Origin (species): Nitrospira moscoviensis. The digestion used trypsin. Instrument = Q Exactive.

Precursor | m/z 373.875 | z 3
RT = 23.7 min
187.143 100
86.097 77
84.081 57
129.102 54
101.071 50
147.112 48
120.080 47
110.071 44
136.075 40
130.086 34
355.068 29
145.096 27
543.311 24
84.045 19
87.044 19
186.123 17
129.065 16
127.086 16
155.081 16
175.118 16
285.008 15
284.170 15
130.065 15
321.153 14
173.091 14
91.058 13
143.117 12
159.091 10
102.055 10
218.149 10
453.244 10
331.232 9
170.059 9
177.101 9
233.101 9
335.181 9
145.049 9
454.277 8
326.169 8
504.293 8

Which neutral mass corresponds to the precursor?
1118.603 Da, found by subtracting 1.00728 from the m/z and multiplying the difference by 3.

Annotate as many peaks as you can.
K-NH3 immonium 84.081
L/I immonium 86.097
H immonium 110.071
y_1-H2O 129.102
y_1-NH3 130.086
y_1 147.112
a_2 187.143
y_2 218.149
int PDL 326.169
y_3 331.232
y_9²⁺ 453.244
y_5 543.311

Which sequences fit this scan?
TLGPAHPDLAK
Confidence: 99%
Other possibilities: -

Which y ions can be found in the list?
y1, y2, y3, y5 and y9.

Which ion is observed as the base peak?
m/z 187.143 is labelled a_2, which refers to the first 2 residues (TL), charge 1+, minus CO.

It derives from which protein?
Uncharacterized protein (NITMOv2_4807, A0A0K2GJP3), residues 183 to 193.